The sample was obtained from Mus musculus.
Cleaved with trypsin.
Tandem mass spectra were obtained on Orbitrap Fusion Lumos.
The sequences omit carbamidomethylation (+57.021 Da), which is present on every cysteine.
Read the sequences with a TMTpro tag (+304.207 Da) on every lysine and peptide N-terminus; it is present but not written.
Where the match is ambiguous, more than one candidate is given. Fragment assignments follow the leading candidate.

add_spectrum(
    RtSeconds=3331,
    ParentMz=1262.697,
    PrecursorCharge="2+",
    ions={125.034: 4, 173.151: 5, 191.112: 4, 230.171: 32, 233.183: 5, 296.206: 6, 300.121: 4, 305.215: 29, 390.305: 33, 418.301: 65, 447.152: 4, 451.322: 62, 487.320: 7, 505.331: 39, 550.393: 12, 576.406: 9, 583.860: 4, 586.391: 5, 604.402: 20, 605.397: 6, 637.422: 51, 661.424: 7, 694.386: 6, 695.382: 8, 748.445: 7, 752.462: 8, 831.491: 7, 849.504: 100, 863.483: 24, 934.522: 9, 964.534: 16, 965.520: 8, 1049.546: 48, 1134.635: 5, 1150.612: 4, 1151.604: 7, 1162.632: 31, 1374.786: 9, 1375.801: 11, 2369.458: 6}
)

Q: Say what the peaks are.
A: internal PDS 300.121 | tag ion 305.215 | a1 390.305 | b1 418.301 | y1 451.322 | b2-H2O 487.320 | b2 505.331 | y2 550.393 | a3 576.406 | b3-H2O 586.391 | b3 604.402 | y3 637.422 | b4 661.424 | y5-H2O 831.491 | y5 849.504 | b6 863.483 | b7 934.522 | y6 964.534 | b8 1049.546 | a9 1134.635 | y7 1150.612 | b9 1162.632 | b11 1374.786

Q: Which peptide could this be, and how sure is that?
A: ISVGSDADLVIWDPDSVK (prob. 99%)

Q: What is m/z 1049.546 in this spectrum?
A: The signal at m/z 1049.546 corresponds to b8, namely the first 8 residues (ISVGSDAD), charge 1+.

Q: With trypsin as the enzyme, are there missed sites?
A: It has none.

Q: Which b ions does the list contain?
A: b1, b2, b3, b4, b6, b7, b8, b9 and b11.